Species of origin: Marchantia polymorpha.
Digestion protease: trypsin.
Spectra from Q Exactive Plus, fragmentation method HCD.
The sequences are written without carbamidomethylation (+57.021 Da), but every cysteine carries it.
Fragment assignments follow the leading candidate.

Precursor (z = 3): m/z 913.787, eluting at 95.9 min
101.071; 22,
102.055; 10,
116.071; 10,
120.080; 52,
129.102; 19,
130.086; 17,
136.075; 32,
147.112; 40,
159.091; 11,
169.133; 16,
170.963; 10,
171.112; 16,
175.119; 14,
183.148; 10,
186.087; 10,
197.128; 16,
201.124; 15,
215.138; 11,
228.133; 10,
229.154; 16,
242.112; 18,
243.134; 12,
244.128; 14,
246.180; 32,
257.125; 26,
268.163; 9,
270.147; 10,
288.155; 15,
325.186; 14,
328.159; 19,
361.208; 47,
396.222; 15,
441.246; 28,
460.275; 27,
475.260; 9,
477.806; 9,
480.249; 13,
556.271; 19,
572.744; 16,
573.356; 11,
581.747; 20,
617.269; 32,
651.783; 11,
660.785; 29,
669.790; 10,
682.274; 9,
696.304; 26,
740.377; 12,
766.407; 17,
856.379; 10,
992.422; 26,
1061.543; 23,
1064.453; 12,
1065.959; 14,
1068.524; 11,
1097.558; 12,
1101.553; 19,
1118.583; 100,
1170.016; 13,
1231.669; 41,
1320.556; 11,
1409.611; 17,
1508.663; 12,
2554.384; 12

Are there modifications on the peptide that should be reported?
The answer is no.

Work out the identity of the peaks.
147.11 = y1 +K, 246.18 = y2 +V, 361.21 = y3 +D, 460.28 = y4 +V, 573.36 = y5 +I, 1061.54 = y9, 1118.58 = y10 +G, 1231.67 = y11 +L, 257.13 = b3 +AGQ, 328.16 = b4 +A, 441.25 = b5 +L, 556.27 = b6 +D, 992.42 = b10, 1409.61 = b15, 1508.66 = b16 +V, 129.10 = y1-H2O, 130.09 = y1-NH3, 229.15 = y2-NH3, 1101.55 = y10-NH3, 1320.56 = b14-H2O, 101.07 = a2, 171.11 = int(AV), 186.09 = int(GQ), 120.08 = immonium F, 159.09 = immonium W

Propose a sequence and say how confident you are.
AGQALDSSDFSTASAVLGSNTWIVDVK - 0.99

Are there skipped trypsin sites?
There are none.

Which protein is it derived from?
Maintenance of Photosystem II under High light 2 C-terminal domain-containing protein (AXG93_2528s2120, A0A176WPT9), residues 126 to 152.